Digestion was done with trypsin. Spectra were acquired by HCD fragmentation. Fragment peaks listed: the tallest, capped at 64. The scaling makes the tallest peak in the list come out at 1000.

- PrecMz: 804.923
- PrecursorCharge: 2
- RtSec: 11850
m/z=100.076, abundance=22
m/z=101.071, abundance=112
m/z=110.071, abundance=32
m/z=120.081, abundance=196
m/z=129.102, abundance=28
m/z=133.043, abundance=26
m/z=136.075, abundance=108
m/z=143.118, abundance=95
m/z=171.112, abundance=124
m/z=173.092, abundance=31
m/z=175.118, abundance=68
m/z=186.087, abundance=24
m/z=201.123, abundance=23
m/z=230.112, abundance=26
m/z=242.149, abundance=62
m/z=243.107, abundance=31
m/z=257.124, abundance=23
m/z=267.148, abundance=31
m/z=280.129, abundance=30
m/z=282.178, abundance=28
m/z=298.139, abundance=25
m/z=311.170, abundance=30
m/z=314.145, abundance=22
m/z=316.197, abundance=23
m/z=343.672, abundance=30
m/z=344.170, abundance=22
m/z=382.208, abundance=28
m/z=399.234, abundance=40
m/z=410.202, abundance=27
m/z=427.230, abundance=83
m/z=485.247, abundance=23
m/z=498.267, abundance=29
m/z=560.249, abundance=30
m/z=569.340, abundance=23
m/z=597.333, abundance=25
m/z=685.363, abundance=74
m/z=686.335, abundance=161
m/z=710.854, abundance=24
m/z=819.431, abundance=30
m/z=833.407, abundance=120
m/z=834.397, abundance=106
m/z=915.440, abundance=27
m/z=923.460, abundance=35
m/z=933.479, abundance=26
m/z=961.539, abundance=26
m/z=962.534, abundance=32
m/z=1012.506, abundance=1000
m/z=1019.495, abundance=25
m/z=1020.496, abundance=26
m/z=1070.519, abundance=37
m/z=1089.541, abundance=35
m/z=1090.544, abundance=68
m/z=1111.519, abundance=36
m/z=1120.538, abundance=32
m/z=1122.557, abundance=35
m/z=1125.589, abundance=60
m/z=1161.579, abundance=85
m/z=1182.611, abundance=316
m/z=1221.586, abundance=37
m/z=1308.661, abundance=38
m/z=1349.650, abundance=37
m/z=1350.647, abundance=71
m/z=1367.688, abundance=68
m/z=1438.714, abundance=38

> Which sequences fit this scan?
VAAGQGLPTESLFYR - firm, 99%

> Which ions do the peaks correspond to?
Q immonium at 101.071 | F immonium at 120.081 | Y immonium at 136.075 | a2 at 143.118 | b2 at 171.112 | y1 at 175.118 | int. GQ at 186.087 | int. SL at 201.123 | b3 at 242.149 | int. GQG at 243.107 | int. AGQ at 257.124 | int. AGQG at 314.145 | a5 at 399.234 | b5-NH3 at 410.202 | b5 at 427.230 | y3 at 485.247 | a7 at 569.340 | b7 at 597.333 | y5 at 685.363 | y13-H2O^2 at 710.854 | y8 at 1012.506 | y9 at 1125.589 | y10 at 1182.611 | y12 at 1367.688 | y13 at 1438.714

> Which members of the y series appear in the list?
y1, y3, y5, y8, y9, y10, y12 and y13.

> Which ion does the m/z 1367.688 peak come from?
m/z: 1367.688 | Ion: y12 | Description: the last 12 residues (GQGLPTESLFYR), charge 1+

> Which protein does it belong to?
Probable methyltransferase-like protein 25 (METTL25, Q8N6Q8), residues 463 to 477.

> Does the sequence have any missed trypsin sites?
None were missed.